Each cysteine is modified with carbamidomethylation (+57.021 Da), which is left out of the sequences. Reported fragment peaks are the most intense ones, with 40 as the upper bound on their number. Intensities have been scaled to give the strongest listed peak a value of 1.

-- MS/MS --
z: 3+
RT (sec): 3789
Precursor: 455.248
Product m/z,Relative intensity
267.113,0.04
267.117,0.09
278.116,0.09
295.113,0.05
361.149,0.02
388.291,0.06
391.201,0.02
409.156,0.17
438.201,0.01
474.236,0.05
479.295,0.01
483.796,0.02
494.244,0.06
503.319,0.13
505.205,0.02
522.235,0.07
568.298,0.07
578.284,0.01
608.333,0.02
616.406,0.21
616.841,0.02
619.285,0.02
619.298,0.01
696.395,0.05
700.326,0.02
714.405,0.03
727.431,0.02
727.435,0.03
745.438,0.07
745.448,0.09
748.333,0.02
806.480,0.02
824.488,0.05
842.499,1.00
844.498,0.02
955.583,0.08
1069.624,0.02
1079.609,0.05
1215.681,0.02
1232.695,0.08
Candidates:
#1 MYNIPELDIKK (prob. 99%)
PTMs: none; Chemical formula: C62H102N14O18S; Bond coverage: 8 of 10; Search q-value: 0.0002; Protein: Internal (Core) protein (A0A6M4B765); Order not shown by the fragments: I9-K11
Fragment annotation: 267.117 [a2+] | 278.116 [internal YN] | 295.113 [b2+] | 388.291 [y3+] | 391.201 [internal YNI] | 409.156 [b3+] | 494.244 [a4+] | 503.319 [y4+] | 505.205 [b4-NH3+] | 522.235 [b4+] | 568.298 [internal PELDI] | 608.333 [y10-NH3++] | 616.406 [y5+] | 616.841 [y10++] | 619.285 [b5+] | 696.395 [internal PELDIK] | 727.435 [y6-H2O+] | 745.448 [y6+] | 748.333 [b6+] | 824.488 [y7-H2O+] | 842.499 [y7+] | 955.583 [y8+] | 1069.624 [y9+] | 1215.681 [y10-NH3+] | 1232.695 [y10+]

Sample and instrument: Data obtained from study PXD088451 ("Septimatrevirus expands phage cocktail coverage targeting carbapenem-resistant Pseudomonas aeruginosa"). Digestion protease: trypsin. Mass spectrometer: timsTOF HT.